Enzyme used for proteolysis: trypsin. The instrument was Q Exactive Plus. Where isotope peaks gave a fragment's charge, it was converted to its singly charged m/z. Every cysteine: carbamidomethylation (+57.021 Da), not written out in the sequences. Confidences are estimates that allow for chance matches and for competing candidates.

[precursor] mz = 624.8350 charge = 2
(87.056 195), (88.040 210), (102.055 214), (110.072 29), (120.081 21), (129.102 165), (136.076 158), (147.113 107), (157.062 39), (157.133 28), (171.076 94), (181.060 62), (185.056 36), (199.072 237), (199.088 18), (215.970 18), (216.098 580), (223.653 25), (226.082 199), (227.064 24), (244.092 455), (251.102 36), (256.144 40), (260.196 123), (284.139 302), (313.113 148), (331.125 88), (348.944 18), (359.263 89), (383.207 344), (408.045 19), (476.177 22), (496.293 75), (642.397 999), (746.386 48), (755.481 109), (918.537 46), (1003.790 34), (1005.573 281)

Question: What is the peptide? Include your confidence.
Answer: NESYIPWVLK
Probability: 0.99

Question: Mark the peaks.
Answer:
642.397	y5
216.098	a2
244.092	b2
383.207	internal PWV
284.139	internal PW
1005.573	y8
102.055	imm E
226.082	b2-H2O
87.056	a1
129.102	y1-H2O
136.076	imm Y
313.113	b3-H2O
260.196	y2
755.481	y6
147.113	y1
359.263	y3
331.125	b3
496.293	internal IPWV
918.537	y7
256.144	internal PW-CO
251.102	internal SY
227.064	b2-NH3
476.177	b4-H2O

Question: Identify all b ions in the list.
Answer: b2 and b3.

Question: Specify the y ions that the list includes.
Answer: y1, y2, y3, y5, y6, y7 and y8.

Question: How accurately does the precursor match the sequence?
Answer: Calculated m/z 624.8348 implies an error of +0.3 ppm.

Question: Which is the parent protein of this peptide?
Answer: Putative methyltransferase type 11 (NVIE_007720, A0A060HN51), residues 293 to 302.